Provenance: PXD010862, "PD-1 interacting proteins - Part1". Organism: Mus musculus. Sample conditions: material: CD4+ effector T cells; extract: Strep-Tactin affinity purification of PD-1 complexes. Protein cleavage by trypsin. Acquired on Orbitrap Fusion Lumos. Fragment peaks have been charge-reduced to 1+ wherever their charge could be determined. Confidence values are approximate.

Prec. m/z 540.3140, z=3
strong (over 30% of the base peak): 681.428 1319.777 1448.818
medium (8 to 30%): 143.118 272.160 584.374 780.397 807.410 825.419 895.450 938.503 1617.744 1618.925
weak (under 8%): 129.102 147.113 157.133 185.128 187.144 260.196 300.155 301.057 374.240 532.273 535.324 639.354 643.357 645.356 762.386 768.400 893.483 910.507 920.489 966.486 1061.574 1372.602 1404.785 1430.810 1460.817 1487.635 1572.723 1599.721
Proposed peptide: (cam)-IEGRPGASLPPLNLK
Posterior probability: 80%
Other candidates: IE(cam)GRPGASLPPLNLK (5%)
Interpreted peaks for the first candidate: 129.102 y1-18; 143.118 a1; 147.113 y1; 260.196 y2; 272.160 a2; 300.155 b2; 374.240 y3; 535.324 internal PPLNL; 584.374 y5; 681.428 y6; 807.410 b8-18; 825.419 b8; 910.507 a9; 920.489 b9-18; 938.503 b9; 1319.777 y13; 1430.810 y14-18; 1448.818 y14; 1618.925 precursor